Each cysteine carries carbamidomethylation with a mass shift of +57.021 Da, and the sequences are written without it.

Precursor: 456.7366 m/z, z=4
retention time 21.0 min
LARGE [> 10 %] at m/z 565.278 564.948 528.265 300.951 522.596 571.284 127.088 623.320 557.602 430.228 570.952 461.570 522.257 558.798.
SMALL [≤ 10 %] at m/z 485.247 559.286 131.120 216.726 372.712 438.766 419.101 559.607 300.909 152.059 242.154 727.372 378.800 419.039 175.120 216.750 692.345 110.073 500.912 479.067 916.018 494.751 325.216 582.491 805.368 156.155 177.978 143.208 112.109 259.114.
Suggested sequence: IQEAHEKEDRDAVQR
P(correct): 99%
Molecular formula: C74H122N26O28 | Calculated monoisotopic mass: 1822.8922 Da | Error: +13.7 ppm | Share of listed intensity explained: 30% | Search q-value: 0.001 | Taxon: Carnobacterium divergens | Precursor neutral mass: 1822.917 Da | Order not fixed by the main ion series: R10-Q14
Fragment assignments:
imm H	110.07
y1	175.12
b2	242.15
y6++	372.71
y7++	430.23
y11+++	461.57
y12+++	485.25
y8++	494.75
y13+++	528.27
y9++	558.80
y14+++	570.95
y5-NH3	571.28
y10++	623.32
y12++	727.37

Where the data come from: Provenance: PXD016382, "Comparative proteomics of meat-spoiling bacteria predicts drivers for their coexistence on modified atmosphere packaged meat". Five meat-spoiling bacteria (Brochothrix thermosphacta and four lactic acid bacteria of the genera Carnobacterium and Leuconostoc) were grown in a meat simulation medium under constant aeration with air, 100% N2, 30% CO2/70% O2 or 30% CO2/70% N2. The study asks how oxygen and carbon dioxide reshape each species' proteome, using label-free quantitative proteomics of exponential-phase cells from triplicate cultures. The sample: material: bacterial cells; medium: meat simulation medium; time: exponential growth phase. Proteolytic enzyme: trypsin. Instrument: Q Exactive HF-X, HCD.